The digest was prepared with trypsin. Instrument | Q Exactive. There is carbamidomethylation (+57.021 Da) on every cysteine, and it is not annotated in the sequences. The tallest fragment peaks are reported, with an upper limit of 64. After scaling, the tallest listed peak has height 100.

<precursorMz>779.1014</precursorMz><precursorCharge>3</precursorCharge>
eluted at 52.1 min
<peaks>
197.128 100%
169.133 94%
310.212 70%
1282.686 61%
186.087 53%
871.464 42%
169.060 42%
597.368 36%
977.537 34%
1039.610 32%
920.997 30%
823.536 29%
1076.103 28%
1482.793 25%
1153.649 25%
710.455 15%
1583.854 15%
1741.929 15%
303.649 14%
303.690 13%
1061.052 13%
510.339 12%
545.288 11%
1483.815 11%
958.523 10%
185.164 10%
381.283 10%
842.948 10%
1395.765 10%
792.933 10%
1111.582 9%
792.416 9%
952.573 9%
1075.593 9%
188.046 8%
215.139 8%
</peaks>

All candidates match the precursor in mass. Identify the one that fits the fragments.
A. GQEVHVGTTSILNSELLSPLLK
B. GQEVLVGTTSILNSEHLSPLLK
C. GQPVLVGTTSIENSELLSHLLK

(C)
Matching the b and y ions to the spectrum gives 2 for A, 2 for B and 18 for C.

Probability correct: 0.99
Fragment assignments:
ion	m/z
b2-NH3	169.060
int PV-CO	169.133
b2	186.087
int PV	197.128
int PVL	310.212
y4	510.339
y5	597.368
y6	710.455
y14²⁺	792.416
y7	823.536
y15²⁺	842.948
y16²⁺	871.464
y17²⁺	920.997
y8	952.573
y18²⁺	977.537
y9	1039.610
y20²⁺	1075.593
y10	1153.649
y11	1282.686
y12	1395.765
y13	1482.793
y14	1583.854
y16	1741.929